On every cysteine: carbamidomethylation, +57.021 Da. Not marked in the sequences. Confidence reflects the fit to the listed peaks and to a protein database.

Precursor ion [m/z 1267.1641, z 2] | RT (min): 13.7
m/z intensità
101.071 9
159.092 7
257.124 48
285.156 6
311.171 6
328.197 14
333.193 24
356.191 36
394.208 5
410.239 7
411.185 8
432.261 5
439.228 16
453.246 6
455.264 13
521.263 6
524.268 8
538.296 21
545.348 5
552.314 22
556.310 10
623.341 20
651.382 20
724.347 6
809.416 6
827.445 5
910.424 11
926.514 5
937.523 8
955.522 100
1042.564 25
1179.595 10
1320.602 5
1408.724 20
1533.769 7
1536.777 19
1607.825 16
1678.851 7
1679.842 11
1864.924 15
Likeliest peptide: AGQVVTIWAAGAGATHSPPTDLVWK
Chance of being right: 0.99
Competing matches: none
Precursor mass error: +0.4 ppm; Matched intensity: 82%; Measured neutral mass: 2532.314 Da; Residues whose order the peaks leave open: A1-Q3, G11-A12, G13-T15, P18-D21, W24-K25
Assignments:
101.071  a2+
159.092  immonium W
257.124  b3+
285.156  int GQV
328.197  a4+
333.193  y2+
356.191  b4+
411.185  int PPTD
432.261  y3+
455.264  b5+
524.268  int PPTDL
538.296  b6-H2O+
545.348  y4+
556.310  b6+
623.341  int PPTDLV
651.382  b7-H2O+
926.514  b9+
937.523  y8-H2O+
955.522  y8+
1042.564  y9+
1179.595  y10+
1408.724  y13+
1536.777  y15+
1607.825  y16+
1678.851  y17+
1679.842  y17+ 13C
1864.924  y18+

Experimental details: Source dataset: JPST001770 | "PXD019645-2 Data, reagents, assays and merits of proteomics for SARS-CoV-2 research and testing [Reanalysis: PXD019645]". Protease: trypsin. Mass spectrometer: Orbitrap Fusion Lumos.